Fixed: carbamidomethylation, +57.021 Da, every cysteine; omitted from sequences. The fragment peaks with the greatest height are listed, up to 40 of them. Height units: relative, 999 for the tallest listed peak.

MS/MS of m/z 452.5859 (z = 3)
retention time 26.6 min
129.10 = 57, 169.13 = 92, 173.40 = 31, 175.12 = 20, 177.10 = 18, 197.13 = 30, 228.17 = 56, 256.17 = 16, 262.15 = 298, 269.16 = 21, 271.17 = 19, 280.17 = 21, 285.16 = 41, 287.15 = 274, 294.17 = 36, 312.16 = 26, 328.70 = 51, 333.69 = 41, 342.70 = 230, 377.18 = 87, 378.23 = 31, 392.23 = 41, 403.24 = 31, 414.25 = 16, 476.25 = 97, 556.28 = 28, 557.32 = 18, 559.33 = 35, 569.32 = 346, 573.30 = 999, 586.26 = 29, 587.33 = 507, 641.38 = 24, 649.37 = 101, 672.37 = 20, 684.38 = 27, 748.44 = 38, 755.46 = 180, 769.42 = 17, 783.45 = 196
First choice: VRFPSPVPVDSR - 0.99
Modifications: none
Precursor mass error: +0.1 ppm
From protein: Putative enoyl-CoA hydratase 1 (FEAC_13640, A0A0D8FX69)
Precursor neutral mass: 1354.736 Da
Identified fragments: int. PV-CO at 169.13, y1 at 175.12, int. PV at 197.13, y2 at 262.15, b5-H2O²⁺ at 285.16, y5²⁺ at 287.15, b5²⁺ at 294.17, int. PVD at 312.16, b6-H2O²⁺ at 333.69, b6²⁺ at 342.70, y3 at 377.18, b7²⁺ at 392.23, b3 at 403.24, y4 at 476.25, y5-NH3 at 556.28, a5 at 559.33, b5-H2O at 569.32, y5 at 573.30, b5 at 587.33, y6 at 672.37, b6 at 684.38, a7 at 755.46, y7 at 769.42, b7 at 783.45

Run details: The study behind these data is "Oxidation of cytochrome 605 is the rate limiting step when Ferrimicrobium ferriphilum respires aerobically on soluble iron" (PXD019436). Material from Ferrimicrobium acidiphilum DSM 19497 was analysed. The sample: run type: fraction series; strain: DSM 19497; material: cells; fraction: basic reverse phase fraction 11. Protein digestion was performed with trypsin. Run on Orbitrap Fusion, fragmented with HCD.